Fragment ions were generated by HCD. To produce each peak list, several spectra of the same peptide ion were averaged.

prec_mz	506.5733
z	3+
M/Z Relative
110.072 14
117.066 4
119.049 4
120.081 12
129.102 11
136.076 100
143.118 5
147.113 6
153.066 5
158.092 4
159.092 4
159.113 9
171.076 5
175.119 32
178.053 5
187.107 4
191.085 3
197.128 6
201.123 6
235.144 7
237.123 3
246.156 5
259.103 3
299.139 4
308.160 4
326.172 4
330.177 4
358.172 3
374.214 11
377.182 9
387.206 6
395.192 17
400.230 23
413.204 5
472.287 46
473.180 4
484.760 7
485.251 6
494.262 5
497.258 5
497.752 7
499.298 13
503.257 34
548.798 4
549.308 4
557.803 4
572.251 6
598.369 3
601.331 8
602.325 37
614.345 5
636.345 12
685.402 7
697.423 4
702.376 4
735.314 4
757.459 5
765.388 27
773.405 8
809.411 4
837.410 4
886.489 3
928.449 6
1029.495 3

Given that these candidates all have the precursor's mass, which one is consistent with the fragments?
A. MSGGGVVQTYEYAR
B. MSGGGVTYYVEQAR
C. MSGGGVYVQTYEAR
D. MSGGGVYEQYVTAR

Chosen: B (MSGGGVTYYVEQAR).

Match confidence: 0.99
Fragment assignments: imm Y 136.08; y1-NH3 158.09; y1 175.12; a2 191.09; int VT 201.12; y2 246.16; int SGGG 259.10; y3 374.21; y4-H2O 485.25; y4 503.26; b7-H2O 572.25; y5 602.33; b8-H2O 735.31; y6 765.39; y7 928.45; y8 1029.50